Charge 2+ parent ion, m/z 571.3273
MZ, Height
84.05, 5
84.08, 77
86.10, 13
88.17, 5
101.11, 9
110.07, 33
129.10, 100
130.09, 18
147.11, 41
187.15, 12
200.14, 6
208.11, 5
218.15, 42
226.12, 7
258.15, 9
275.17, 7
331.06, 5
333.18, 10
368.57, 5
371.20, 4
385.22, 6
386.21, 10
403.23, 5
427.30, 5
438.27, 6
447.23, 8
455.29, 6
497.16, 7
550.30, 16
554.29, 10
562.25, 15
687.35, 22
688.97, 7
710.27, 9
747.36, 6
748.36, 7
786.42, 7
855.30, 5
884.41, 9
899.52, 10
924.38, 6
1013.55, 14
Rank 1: KNLVHFQQK
Probability correct: 99%
Elemental formula: C52H84N16O13 | Calculated monoisotopic mass: 1140.6404 Da | Precursor error: -0.3 ppm | Explained intensity: 69% | Bond coverage: 8 of 8 | Protein's organism: Plasmodium falciparum
Peak assignments:
147.11,y1
275.17,y2
403.23,y3
550.30,y4
687.35,y5
786.42,y6
899.52,y7
1013.55,y8
455.29,b4
129.10,y1-18
130.09,y1-17
258.15,y2-17
386.21,y3-17
226.12,b2-17
438.27,b4-17
101.11,a1
427.30,a4
84.05,immonium Q-17
84.08,immonium K-17
86.10,immonium L/I
110.07,immonium H

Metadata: The biological material was derived from Plasmodium falciparum 3D7. Experimental condition: strain: 3D7. enzyme=trypsin. MS instrument: Q Exactive HF-X | fragmentation: HCD.